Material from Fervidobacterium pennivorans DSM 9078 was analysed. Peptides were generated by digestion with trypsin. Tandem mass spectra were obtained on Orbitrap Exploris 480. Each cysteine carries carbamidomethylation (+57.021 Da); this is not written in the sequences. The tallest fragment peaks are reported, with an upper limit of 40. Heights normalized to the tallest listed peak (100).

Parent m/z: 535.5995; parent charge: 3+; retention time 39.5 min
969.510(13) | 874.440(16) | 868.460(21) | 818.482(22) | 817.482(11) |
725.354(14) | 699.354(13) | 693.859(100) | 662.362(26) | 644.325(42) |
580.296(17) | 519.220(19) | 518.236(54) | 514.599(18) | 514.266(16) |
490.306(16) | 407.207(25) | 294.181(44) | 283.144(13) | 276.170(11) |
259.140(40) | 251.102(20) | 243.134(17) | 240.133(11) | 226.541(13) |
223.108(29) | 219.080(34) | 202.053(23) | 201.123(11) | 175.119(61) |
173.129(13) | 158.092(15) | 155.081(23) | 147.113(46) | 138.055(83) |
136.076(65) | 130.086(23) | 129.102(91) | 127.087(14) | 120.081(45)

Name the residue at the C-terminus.
Arginine, i.e. R.

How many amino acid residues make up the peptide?
Peptide length = 13 residues.

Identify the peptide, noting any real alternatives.
AM(ox)VQERPDWTISR
Reliability: 0.99

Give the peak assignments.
{"175.119": "y1", "662.362": "y5", "874.440": "y7", "580.296": "y9^2", "644.325": "y10^2", "693.859": "y11^2", "219.080": "b2", "158.092": "y1-NH3", "155.081": "b2-CH4SO", "514.266": "precursor-CH4SO^3", "514.599": "precursor-CH4SO^3 isotope"}

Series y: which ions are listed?
y1, y5, y7, y9, y10 and y11.

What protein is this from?
Isoleucine--tRNA ligase (ileS, Q9XDB4), residues 438 to 450.